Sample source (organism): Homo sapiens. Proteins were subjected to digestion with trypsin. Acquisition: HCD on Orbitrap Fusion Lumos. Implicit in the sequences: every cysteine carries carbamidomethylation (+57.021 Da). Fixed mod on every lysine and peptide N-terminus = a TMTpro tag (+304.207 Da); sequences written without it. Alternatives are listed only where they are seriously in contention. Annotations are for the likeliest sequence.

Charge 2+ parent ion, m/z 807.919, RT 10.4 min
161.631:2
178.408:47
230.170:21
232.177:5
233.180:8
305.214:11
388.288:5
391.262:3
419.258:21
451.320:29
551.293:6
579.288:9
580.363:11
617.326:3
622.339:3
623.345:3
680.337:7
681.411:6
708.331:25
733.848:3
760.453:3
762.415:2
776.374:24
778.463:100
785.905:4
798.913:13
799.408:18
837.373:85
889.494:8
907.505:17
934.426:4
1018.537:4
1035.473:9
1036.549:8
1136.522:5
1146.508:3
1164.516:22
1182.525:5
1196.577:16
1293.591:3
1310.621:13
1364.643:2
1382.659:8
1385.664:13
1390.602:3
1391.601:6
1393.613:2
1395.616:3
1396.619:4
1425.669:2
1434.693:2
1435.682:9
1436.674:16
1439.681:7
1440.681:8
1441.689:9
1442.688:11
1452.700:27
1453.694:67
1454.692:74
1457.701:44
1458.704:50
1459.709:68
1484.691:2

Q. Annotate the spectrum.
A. [(305.214, "whole tag"), (391.262, "a1"), (419.258, "b1"), (451.320, "y1"), (551.293, "a2"), (579.288, "b2"), (580.363, "y2"), (680.337, "a3"), (681.411, "y3"), (708.331, "b3"), (760.453, "y4-H2O"), (778.463, "y4"), (798.913, "precursor-H2O++"), (799.408, "precursor-NH3++"), (837.373, "b4"), (889.494, "y5-H2O"), (907.505, "y5"), (934.426, "b5"), (1018.537, "y6-H2O"), (1035.473, "b6"), (1036.549, "y6"), (1136.522, "a7"), (1146.508, "b7-H2O"), (1164.516, "b7"), (1196.577, "y7")]

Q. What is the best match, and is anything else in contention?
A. {"NCEEPTEK": 0.99}

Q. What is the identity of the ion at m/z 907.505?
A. The identity of the m/z 907.505 peak is y5: the last 5 residues (EPTEK), charge 1+.

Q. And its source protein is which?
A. Peroxiredoxin-6 (PRDX6, P30041), residues 90 to 97.